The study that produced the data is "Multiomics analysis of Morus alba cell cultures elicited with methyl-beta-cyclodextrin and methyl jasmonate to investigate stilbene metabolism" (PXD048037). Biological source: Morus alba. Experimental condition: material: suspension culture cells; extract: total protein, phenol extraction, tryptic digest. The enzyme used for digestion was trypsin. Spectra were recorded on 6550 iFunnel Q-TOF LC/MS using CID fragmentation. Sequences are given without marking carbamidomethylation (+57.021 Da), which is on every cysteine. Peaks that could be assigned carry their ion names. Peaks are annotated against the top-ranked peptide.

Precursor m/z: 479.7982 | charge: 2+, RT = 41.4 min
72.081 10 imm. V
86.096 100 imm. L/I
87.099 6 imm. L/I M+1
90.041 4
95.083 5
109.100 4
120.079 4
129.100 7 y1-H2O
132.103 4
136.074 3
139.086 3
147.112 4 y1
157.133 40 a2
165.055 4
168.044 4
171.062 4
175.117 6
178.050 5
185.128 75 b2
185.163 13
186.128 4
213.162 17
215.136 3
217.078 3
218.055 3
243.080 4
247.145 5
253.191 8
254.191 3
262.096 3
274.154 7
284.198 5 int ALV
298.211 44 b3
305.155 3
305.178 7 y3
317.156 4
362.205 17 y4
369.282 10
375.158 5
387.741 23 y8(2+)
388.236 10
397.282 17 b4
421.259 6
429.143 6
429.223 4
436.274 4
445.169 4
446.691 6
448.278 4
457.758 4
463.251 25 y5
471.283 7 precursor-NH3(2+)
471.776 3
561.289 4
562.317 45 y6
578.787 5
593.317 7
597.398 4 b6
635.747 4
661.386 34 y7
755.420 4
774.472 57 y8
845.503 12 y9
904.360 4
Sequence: IALVVTGTGK [99%]
PTMs: none
Calculated monoisotopic mass: 957.5859 Da
Backbone bonds with an ion: 8 of 9
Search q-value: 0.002
Observed mass: 957.582 Da